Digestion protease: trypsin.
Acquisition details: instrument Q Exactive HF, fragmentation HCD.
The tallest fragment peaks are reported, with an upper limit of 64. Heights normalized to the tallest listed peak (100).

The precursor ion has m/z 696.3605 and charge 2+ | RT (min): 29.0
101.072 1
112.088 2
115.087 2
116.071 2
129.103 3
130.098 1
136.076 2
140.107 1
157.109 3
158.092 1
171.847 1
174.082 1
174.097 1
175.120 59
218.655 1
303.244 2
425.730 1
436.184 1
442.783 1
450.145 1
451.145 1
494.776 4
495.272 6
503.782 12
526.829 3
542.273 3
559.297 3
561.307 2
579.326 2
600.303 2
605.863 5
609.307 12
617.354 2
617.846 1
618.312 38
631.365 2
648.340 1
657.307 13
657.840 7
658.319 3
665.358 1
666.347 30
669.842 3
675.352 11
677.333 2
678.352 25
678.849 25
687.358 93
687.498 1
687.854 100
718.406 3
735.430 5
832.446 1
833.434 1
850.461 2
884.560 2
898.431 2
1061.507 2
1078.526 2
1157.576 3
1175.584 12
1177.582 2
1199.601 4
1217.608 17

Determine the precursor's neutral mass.
1390.706 Da, i.e. (m/z − 1.00728) × 2.

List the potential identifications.
AAQDRDQIYRR
Confidence: 0.99

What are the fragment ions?
- 101.072: immonium Q
- 112.088: immonium R-NH3
- 115.087: a2
- 136.076: immonium Y
- 157.109: y1-H2O
- 158.092: y1-NH3
- 175.120: y1
- 425.730: y6++
- 494.776: y7-H2O++
- 495.272: y7-NH3++
- 503.782: y7++
- 542.273: b5
- 600.303: b10-H2O++
- 609.307: b10++
- 687.358: prec-H2O++
- 687.854: prec-NH3++
- 718.406: y5-NH3
- 735.430: y5
- 832.446: y6-H2O
- 833.434: y6-NH3
- 850.461: y6
- 1061.507: b9
- 1199.601: b10-H2O
- 1217.608: b10

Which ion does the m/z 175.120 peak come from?
Identity of m/z 175.120: y1 - the last residue (R), charge 1+.